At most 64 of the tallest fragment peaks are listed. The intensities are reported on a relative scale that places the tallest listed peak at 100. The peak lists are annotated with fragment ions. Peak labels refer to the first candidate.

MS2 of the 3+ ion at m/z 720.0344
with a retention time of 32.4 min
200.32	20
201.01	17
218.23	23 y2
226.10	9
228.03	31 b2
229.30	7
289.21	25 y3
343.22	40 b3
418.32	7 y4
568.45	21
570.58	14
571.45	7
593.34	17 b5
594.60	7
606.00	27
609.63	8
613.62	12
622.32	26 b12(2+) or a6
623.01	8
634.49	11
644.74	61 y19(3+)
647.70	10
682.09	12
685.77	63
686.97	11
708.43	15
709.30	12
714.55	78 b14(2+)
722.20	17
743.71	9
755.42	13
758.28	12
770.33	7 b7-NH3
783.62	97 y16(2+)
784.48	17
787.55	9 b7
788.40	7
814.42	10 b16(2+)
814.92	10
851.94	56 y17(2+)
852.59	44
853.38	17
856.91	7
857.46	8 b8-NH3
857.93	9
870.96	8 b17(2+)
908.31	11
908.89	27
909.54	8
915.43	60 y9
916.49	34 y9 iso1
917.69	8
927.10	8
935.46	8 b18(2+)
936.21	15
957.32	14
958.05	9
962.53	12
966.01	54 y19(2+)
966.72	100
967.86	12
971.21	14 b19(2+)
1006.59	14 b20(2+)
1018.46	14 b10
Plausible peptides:
1. NIDLHGHSSGPKPSAELEAAK, 99%
Mods: none; Monoisotopic mass: 2157.0814 Da; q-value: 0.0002; Precursor neutral mass: 2157.081 Da; Residues whose order the peaks leave open: N1-I2, G6-H7, S8-G10, P11-K12, P13-S14, A15-E16

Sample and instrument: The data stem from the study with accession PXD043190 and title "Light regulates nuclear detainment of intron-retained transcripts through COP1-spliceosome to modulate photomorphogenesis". The sample is from Arabidopsis thaliana. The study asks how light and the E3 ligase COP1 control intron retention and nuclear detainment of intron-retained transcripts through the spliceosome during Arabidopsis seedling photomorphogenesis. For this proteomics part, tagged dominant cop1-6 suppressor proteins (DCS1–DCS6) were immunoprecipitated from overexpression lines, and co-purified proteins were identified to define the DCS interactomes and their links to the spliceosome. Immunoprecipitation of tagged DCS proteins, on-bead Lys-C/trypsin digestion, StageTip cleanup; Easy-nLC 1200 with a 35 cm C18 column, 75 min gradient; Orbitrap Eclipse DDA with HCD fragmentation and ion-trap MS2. Experimental condition: genotype: DCS6 overexpression (YFP tag); treatment: immunoprecipitation bait DCS6 (YFP tag). The digestion used trypsin. Fragmentation was carried out by HCD. MS2 resolution: low (0.5 m/z tolerance).